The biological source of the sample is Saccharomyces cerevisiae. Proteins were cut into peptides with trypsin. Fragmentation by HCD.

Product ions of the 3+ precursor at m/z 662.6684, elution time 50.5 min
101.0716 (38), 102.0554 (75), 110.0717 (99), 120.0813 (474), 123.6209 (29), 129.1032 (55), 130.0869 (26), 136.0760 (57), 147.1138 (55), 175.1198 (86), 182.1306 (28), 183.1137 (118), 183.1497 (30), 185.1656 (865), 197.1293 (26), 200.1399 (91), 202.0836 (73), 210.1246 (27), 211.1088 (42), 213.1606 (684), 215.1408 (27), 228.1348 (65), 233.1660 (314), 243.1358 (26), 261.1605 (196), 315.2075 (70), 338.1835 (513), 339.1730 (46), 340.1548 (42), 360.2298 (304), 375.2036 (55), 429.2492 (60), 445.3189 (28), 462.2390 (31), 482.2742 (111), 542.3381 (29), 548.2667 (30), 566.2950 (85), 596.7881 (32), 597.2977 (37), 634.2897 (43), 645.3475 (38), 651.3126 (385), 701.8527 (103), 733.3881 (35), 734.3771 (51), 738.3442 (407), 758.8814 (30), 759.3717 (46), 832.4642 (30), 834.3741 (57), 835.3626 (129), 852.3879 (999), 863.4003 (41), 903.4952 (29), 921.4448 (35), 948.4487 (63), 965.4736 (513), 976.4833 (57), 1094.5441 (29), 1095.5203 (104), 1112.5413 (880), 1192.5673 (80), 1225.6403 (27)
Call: QVEINPLSEIEHDPTHK
Probability correct: 0.90
Modifications: none; Mass error: -1.0 ppm; Bond coverage: 9 of 16; Protein match: Succinate--CoA ligase [ADP-forming] subunit beta, mitochondrial (LSC2, P53312); Protein positions: 232-248; Species: Saccharomyces cerevisiae; Cleavage: one end was not made by the enzyme; Stretches of unproven order: Q1-V2, E3-I4, P6-L7, S8-E9, E11-H12, P14-H16
Fragment ions:
- a1, 101.0716
- imm. E, 102.0554
- imm. H, 110.0717
- y1-H2O, 129.1032
- y1-NH3, 130.0869
- y1, 147.1138
- a2, 200.1399
- b2-H2O, 210.1246
- b2-NH3, 211.1088
- b2, 228.1348
- b3-H2O, 339.1730
- b3-NH3, 340.1548
- y4, 482.2742
- b5-H2O, 566.2950
- y10^2+, 596.7881
- y5, 597.2977
- y12^2+, 701.8527
- y13^2+, 758.8814
- y7, 863.4003
- y8, 976.4833
- y10, 1192.5673